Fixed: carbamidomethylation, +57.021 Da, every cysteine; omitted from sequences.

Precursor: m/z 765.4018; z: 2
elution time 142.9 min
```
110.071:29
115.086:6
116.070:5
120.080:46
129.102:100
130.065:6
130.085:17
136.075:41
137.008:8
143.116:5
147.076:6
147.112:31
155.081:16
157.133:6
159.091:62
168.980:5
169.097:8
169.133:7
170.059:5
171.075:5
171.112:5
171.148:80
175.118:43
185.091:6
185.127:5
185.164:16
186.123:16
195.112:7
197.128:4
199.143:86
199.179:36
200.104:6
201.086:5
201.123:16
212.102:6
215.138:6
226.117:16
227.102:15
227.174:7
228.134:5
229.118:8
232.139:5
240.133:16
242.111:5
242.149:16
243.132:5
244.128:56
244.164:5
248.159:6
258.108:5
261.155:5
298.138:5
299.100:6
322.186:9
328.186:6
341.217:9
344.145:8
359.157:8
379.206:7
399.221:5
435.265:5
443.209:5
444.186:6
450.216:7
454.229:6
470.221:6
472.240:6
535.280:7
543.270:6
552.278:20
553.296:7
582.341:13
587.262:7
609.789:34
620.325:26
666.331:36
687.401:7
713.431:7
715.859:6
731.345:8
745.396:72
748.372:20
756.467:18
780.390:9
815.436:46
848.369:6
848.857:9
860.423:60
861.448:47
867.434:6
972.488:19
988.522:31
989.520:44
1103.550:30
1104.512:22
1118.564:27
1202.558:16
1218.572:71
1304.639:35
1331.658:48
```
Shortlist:
1. VVLDDKDYFLFR [almost certain]
Chemical formula: C73H108N16O20; Theoretical neutral mass: 1528.7926 Da; Mass error: -2.3 ppm; Matched intensity: 41%; Precursor neutral mass: 1528.789 Da; Stretches of unproven order: none
Ion assignments: y1 at 175.118 | y2 at 322.186 | y3 at 435.265 | y4 at 582.341 | y5 at 745.396 | y6 at 860.423 | y7 at 988.522 | y8 at 1103.550 | y8++ at 552.278 | y9 at 1218.572 | y9++ at 609.789 | y10 at 1331.658 | y10++ at 666.331 | y11++ at 715.859 | b2 at 199.143 | y8-H2O++ at 543.270 | a2 at 171.148 | int(VLD) at 328.186 | int(LDD) at 344.145 | int(VLDD) at 443.209 | int(LDDK) at 472.240 | F immonium at 120.080 | Y immonium at 136.075
Apparently also in the isolation window: LLWEQLQGLESSK [z=2] - y1 at 147.112 | b2 at 227.174 | y4 at 450.216 | y6 at 620.325 | y9 at 989.520 | y10 at 1118.564 | y11 at 1304.639

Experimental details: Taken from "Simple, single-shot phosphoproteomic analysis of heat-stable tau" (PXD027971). The study covers Macaca mulatta and Rattus norvegicus. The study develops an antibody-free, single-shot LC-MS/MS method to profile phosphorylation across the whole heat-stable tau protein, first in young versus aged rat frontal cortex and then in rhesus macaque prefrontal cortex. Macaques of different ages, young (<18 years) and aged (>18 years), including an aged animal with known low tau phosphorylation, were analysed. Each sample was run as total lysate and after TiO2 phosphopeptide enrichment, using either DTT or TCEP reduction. The sample: material: dorsolateral prefrontal cortex; time: 28.6 years of age; age group: aged; extract: heat-stable fraction, total lysate (unenriched). The proteins were cleaved with trypsin. Data acquired on Q Exactive.